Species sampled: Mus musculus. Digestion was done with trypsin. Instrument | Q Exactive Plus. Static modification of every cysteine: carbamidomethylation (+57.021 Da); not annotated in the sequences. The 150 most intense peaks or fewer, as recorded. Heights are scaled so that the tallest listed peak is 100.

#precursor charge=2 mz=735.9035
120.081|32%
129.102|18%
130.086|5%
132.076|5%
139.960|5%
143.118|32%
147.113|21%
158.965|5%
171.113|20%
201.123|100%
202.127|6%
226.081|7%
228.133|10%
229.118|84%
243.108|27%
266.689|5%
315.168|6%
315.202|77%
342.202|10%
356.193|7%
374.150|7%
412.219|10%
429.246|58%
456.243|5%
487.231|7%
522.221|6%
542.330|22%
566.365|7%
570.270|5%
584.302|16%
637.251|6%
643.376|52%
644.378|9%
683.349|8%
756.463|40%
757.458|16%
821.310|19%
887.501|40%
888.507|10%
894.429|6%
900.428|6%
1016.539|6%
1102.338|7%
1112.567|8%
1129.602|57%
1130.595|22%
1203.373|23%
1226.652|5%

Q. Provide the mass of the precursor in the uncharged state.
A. With 1.00728 as the proton mass, (m/z − 1.00728) × 2 = 1469.792 Da.

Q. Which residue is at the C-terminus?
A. That is lysine (K).

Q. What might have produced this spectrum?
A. N[+0.9840]LINQMLTINPAK, very high

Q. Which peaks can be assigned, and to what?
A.
mz,ion
129.102,y_1-H2O+
130.086,y_1-NH3+
147.113,y_1+
201.123,a_2+
202.127,a_2+ 13C
228.133,internal IN
229.118,b_2+
243.108,internal NQ
315.202,y_3+
342.202,b_3+
356.193,internal INQ
374.150,internal NQM
412.219,y_4-NH3+
429.246,y_4+
456.243,b_4+
487.231,internal INQM
542.330,y_5+
584.302,b_5+
643.376,y_6+
644.378,y_6+ 13C
756.463,y_7+
887.501,y_8+
888.507,y_8+ 13C
1112.567,y_10-NH3+
1129.602,y_10+

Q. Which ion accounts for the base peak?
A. Identity of m/z 201.123: a_2+ - the first 2 residues (NL), charge 1+, minus CO.